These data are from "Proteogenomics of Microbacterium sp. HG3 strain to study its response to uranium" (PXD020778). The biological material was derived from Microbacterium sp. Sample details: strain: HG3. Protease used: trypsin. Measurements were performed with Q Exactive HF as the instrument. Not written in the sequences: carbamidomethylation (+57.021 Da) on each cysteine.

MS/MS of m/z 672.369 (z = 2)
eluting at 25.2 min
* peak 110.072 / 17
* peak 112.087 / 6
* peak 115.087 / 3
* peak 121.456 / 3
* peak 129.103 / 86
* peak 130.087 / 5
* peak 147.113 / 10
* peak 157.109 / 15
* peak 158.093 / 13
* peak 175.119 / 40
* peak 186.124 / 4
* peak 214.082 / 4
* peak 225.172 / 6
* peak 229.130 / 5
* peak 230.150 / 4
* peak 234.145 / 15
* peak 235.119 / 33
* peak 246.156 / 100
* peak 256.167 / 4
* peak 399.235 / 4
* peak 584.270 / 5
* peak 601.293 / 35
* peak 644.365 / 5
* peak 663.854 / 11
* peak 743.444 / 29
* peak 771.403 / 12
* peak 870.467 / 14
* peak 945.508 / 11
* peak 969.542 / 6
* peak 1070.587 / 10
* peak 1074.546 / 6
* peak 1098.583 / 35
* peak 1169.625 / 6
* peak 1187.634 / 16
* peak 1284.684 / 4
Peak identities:
  175.119 y1
  246.156 y2
  644.365 y6
  743.444 y7
  945.508 y9
  1074.546 y10
  1187.634 y11
  399.235 b3
  601.293 b5
  771.403 b7
  870.467 b8
  969.542 b9
  1098.583 b10
  1169.625 b11
  157.109 y1-H2O
  158.093 y1-NH3
  229.130 y2-NH3
  584.270 b5-NH3
  1070.587 a10
  663.854 prec-NH3^2
  112.087 immonium R-NH3
Candidate sequences:
1. RLESDVAVVEAR | 99%
Modified residues: none; Calculated monoisotopic mass: 1342.7205 Da; Backbone bonds with an ion: 10 of 11; Neutral mass: 1342.723 Da; Residues whose order the peaks leave open: S4-D5